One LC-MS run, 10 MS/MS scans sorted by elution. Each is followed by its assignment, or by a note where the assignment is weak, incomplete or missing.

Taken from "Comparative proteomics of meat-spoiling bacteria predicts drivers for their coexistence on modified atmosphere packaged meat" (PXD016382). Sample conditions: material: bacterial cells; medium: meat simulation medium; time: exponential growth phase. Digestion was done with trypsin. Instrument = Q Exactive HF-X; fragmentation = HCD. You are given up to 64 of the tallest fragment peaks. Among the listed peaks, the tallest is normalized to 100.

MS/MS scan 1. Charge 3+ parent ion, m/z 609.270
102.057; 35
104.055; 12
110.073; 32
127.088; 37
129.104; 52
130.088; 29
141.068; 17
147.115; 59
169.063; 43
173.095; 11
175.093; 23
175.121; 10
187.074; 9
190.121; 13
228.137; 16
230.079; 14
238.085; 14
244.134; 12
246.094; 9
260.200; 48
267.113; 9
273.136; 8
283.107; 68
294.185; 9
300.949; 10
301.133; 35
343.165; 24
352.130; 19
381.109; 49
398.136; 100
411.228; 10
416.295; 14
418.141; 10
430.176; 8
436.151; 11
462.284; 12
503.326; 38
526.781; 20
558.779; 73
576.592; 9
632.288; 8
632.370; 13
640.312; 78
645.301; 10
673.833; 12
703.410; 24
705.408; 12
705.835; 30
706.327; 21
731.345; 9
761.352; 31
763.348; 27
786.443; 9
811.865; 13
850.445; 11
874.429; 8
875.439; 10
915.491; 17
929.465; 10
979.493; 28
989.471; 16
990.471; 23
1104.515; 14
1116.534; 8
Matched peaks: 147.115 y1+, 260.200 y2+, 416.295 y4+, 503.326 y5+, 632.370 y6+, 703.410 y7+, 850.445 y8+, 979.493 y9+, 558.779 y10++, 640.312 y11++, 705.835 y12++, 763.348 y13++, 187.074 b2+, 129.104 y1-H2O+, 130.088 y1-NH3+, 786.443 y8-CH4SO+, 915.491 y9-CH4SO+, 526.781 y10-CH4SO++, 673.833 y12-CH4SO++, 731.345 y13-CH4SO++, 169.063 b2-H2O+, 283.107 b3-H2O+, 398.136 b4-H2O+, 102.057 a1+, 230.079 ND internal, 244.134 SGV internal, 267.113 HE internal, 273.136 YH-CO internal, 301.133 YH internal, 430.176 YHE internal, 104.055 immonium M, 110.073 immonium H
Shortlist:
* EGNDMYHEM[Oxidation]AESGVLK (prob. 0.99)
Calculated mass: 1824.7659 Da | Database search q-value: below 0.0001 | Stretches of unproven order: E1-G2, G13-V14

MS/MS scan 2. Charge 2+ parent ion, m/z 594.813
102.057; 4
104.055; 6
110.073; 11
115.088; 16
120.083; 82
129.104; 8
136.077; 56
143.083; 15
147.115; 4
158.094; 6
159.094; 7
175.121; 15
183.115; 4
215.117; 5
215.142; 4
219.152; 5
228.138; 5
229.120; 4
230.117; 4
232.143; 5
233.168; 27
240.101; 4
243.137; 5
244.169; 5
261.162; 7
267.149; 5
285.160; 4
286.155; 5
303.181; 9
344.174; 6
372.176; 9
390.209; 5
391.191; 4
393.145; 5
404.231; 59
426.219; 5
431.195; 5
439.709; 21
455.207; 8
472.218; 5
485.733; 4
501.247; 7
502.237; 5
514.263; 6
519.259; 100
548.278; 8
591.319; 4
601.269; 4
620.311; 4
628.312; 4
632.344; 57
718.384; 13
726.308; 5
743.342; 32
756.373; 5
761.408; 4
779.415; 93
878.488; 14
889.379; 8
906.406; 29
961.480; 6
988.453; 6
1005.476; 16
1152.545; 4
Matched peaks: 147.115 y1+, 390.209 y3+, 548.278 y5+, 718.384 y7+, 961.480 y9+, 228.138 b2+, 285.160 b3+, 129.104 y1-H2O+, 267.149 b3-H2O+, 102.057 immonium E, 159.094 immonium W
Shortlist:
* LNGWGISANEK (prob. 0.90)
Calculated mass: 1187.5935 Da | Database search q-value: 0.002 | Stretches of unproven order: L1-N2, G5-I6, S7-A8, N9-E10
Probably co-isolated: AAENKNDYVFIDTAGR [z=3] - 143.083 b2+, 175.121 y1+, 232.143 y2+, 303.181 y3+, 404.231 y4+, 519.259 y5+, 628.312 b6+, 632.344 y6+, 743.342 b7+, 779.415 y7+, 878.488 y8+, 906.406 b8+, 1005.476 b9+, 1152.545 b10+

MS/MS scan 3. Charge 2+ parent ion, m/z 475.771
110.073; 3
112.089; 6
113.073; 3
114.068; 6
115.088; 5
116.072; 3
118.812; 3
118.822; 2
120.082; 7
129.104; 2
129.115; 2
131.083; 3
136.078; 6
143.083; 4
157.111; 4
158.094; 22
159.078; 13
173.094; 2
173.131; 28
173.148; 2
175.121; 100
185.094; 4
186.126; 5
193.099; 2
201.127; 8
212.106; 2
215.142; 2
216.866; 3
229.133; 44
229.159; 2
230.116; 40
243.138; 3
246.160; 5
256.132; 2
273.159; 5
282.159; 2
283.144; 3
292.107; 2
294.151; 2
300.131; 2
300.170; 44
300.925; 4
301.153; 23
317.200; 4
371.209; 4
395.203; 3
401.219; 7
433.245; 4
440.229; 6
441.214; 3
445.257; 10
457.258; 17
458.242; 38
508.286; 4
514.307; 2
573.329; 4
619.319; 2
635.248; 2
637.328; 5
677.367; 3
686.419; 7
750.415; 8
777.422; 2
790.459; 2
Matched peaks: 294.151 y2+, 395.203 y3+, 508.286 y4+, 637.328 y5+, 750.415 y6+, 201.127 b2+, 129.104 y1-H2O+, 573.329 y5-CH4SO+, 619.319 y5-H2O+, 686.419 y6-CH4SO+, 173.131 a2+
Shortlist:
* SIIELTM[Oxidation]K (prob. 0.90)
Calculated mass: 949.5154 Da | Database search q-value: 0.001 | Stretches of unproven order: S1-I2, M7-K8

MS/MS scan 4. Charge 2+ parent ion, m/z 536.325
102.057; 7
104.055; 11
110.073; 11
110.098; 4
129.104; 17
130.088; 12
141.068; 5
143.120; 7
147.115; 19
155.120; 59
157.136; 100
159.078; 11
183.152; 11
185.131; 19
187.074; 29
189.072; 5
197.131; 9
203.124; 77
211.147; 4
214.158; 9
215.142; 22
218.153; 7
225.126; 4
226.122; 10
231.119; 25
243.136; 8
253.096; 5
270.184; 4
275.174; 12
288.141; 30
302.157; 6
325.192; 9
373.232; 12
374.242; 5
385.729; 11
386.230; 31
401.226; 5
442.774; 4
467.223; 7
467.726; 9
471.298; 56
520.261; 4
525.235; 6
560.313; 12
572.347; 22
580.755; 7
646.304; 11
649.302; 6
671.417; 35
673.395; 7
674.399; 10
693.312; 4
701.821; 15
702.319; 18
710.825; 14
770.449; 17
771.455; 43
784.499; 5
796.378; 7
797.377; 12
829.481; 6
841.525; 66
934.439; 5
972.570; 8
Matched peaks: 147.115 y1+, 374.242 y3+, 471.298 y4+, 572.347 y5+, 671.417 y6+, 784.499 y7+, 841.525 y8+, 972.570 y9+, 231.119 b2+, 288.141 b3+, 401.226 b4+, 129.104 y1-H2O+, 130.088 y1-NH3+, 203.124 a2+, 373.232 a4+, 270.184 GIV internal, 302.157 MGI internal, 325.192 PQV internal, 104.055 immonium M
Shortlist:
* VMGIVTPQVK (prob. 0.99)
Calculated mass: 1070.6158 Da | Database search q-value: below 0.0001 | Stretches of unproven order: Q8-V9
Probably co-isolated: AIELEDHFENMGAK [z=3] - 185.131 b2+, 218.153 y2+, 275.174 y3+, 520.261 y5+, 649.302 y6+, 796.378 y7+

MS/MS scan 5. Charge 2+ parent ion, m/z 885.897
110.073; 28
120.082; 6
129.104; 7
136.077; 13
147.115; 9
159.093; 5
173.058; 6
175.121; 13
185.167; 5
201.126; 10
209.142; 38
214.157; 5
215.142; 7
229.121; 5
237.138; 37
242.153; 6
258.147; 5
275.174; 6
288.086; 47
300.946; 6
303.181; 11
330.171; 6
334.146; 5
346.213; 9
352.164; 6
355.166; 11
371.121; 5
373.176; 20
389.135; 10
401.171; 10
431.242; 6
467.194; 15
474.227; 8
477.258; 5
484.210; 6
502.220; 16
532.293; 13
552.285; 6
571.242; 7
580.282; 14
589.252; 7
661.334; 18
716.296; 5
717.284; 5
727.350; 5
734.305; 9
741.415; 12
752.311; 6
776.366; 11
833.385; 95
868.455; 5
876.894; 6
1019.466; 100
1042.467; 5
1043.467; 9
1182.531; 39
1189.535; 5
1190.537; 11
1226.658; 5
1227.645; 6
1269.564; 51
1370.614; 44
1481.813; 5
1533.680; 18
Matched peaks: 175.121 y1+, 303.181 y3+, 431.242 y4+, 532.293 y5+, 661.334 y6+, 776.366 y7+, 833.385 y8+, 1019.466 y9+, 1182.531 y10+, 1269.564 y11+, 1370.614 y12+, 173.058 b2+, 288.086 b3+, 401.171 b4+, 502.220 b5+, 589.252 b6+, 484.210 b5-H2O+, 571.242 b6-H2O+, 734.305 b7-H2O+, 373.176 a4+, 474.227 a5+, 876.894 p-H2O++, 201.126 DI-CO internal, 215.142 IT internal, 229.121 DI internal, 330.171 DIT internal, 136.077 immonium Y, 159.093 immonium W
Shortlist:
* GDDITSYWGDETQGAR (prob. 0.99)
Calculated mass: 1769.7493 Da | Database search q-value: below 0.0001 | Stretches of unproven order: G1-D2, G14-A15

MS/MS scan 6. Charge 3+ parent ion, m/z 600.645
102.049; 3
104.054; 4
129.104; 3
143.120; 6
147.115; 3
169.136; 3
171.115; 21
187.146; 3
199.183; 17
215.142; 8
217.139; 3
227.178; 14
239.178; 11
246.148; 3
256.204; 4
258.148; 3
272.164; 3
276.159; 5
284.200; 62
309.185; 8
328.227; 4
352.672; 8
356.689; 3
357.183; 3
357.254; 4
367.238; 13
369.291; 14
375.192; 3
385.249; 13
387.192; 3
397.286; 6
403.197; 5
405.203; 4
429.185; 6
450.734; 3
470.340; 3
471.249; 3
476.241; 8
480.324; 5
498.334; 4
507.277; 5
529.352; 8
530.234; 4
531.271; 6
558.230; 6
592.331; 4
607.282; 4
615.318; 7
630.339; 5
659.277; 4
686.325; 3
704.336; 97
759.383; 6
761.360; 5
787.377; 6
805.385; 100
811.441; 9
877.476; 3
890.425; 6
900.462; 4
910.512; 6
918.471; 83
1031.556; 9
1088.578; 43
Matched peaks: 531.271 y4+, 630.339 y5+, 759.383 y6+, 890.425 y7+, 615.318 b5+, 356.689 b6++, 811.441 b7+, 910.512 b8+, 900.462 p++, 104.054 immonium M
Shortlist:
* RPMVMPVVMEVNQNR (prob. 0.90)
Calculated mass: 1798.9005 Da | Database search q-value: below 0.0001 | Stretches of unproven order: R1-M5, N12-R15
Probably co-isolated: IGIITPMAEEK [z=2] - 147.115 y1+, 171.115 b2+, 276.159 y2+, 284.200 b3+, 397.286 b4+, 405.203 y3+, 476.241 y4+, 498.334 b5+, 607.282 y5+, 704.336 y6+, 805.385 y7+, 918.471 y8+, 1031.556 y9+, 1088.578 y10+

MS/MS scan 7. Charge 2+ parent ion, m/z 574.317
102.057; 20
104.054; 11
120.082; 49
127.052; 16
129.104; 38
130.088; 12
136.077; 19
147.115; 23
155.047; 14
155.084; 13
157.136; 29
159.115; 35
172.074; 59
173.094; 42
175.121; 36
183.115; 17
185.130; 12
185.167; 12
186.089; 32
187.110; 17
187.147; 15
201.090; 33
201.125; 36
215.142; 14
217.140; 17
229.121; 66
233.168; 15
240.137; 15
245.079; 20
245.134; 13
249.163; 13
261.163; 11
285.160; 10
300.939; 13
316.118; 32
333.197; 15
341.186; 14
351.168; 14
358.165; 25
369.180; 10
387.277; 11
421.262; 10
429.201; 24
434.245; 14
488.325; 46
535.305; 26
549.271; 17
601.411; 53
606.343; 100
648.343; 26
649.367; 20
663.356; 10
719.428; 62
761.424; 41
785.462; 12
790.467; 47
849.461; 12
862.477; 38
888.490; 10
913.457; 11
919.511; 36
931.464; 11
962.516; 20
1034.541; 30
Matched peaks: 175.121 y1+, 421.262 y3+, 535.305 y4+, 606.343 y5+, 719.428 y6+, 790.467 y7+, 919.511 y8+, 1034.541 y9+, 229.121 b2+, 358.165 b3+, 429.201 b4+, 201.125 a2+, 316.118 DEA internal, 102.057 immonium E, 120.082 immonium F
Shortlist:
* LDEAIANFVR (prob. 0.99)
Calculated mass: 1146.6033 Da | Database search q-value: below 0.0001 | Stretches of unproven order: F8-V9

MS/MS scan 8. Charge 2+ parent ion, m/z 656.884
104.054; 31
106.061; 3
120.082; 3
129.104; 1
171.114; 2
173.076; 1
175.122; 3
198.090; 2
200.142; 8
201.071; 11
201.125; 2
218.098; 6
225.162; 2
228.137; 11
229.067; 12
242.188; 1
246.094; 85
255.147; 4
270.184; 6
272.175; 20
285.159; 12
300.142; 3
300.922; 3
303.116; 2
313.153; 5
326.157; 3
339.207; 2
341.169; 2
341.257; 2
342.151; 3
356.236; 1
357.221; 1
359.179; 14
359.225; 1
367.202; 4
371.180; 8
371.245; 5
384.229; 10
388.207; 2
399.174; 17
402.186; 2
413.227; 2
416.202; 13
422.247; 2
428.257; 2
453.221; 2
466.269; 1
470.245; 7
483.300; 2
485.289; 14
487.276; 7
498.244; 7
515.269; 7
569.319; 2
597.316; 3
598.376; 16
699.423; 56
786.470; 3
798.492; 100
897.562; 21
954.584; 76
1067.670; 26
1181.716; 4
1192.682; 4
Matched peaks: 175.122 y1+, 272.175 y2+, 371.245 y3+, 485.289 y4+, 598.376 y5+, 699.423 y6+, 798.492 y7+, 897.562 y8+, 954.584 y9+, 1067.670 y10+, 1181.716 y11+, 246.094 b2+, 359.179 b3+, 416.202 b4+, 515.269 b5+, 255.147 y2-NH3+, 229.067 b2-NH3+, 341.169 b3-H2O+, 342.151 b3-NH3+, 399.174 b4-NH3+, 498.244 b5-NH3+, 597.316 b6-NH3+, 218.098 a2+, 388.207 a4+, 487.276 a5+, 171.114 LG internal, 200.142 NL-CO internal, 201.125 VT internal, 228.137 NL internal, 270.184 LGV internal, 285.159 NLG internal, 384.229 NLGV internal, 428.257 VTLN internal, 104.054 immonium M
Shortlist:
* MNLGVVTLNVPR (prob. 0.99)
Calculated mass: 1311.7333 Da | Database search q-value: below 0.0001 | Stretches of unproven order: none

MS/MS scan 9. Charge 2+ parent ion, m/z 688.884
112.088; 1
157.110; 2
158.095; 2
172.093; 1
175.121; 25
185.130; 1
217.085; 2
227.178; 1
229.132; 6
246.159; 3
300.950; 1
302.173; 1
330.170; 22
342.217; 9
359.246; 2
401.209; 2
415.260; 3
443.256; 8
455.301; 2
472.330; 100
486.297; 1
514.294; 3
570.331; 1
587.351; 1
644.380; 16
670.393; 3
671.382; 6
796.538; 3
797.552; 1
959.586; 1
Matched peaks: 796.538 y7+, 959.586 y8+
Shortlist:
* AGSSDYPLNVILK (prob. 0.60)
* something else (prob. 0.40)

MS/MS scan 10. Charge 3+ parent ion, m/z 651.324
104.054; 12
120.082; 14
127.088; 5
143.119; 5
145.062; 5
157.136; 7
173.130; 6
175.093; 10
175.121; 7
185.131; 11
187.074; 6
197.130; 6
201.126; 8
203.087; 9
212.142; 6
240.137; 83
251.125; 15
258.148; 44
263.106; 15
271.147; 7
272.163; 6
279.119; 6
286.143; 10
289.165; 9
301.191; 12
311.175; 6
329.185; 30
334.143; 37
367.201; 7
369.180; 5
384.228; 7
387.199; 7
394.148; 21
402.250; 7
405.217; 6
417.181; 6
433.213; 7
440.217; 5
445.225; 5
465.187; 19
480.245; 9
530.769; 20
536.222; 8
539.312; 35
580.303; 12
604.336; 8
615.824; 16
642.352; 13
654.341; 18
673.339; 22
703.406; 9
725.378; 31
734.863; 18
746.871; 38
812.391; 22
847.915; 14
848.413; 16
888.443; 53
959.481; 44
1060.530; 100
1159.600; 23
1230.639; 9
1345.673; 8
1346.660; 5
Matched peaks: 175.121 y1+, 289.165 y2+, 402.250 y3+, 539.312 y4+, 654.341 y5+, 725.378 y6+, 888.443 y7+, 959.481 y8+, 480.245 y8++, 1060.530 y9+, 530.769 y9++, 1159.600 y10+, 580.303 y10++, 1230.639 y11+, 615.824 y11++, 1345.673 y12+, 673.339 y12++, 746.871 y13++, 812.391 y14++, 847.915 y15++, 145.062 b2+, 258.148 b3+, 329.185 b4+, 240.137 b3-H2O+, 311.175 b4-H2O+, 301.191 a4+, 157.136 LA-CO internal, 173.130 SL-CO internal, 175.093 AM-CO internal, 185.131 LA internal, 187.074 DA internal, 201.126 SL internal, 203.087 AM internal, 251.125 MF-CO internal, 263.106 FD internal, 272.163 SLA internal, 279.119 MF internal, 286.143 DAV internal, 334.143 FDA internal, 394.148 MFD internal, 433.213 FDAV internal, 465.187 AMFD internal, 104.054 immonium M, 120.082 immonium F, 848.413 y15++ isotope
Shortlist:
* GSLAMFDAVTAYADHLNR (prob. 0.99)
Calculated mass: 1950.9258 Da | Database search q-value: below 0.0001 | Stretches of unproven order: G1-S2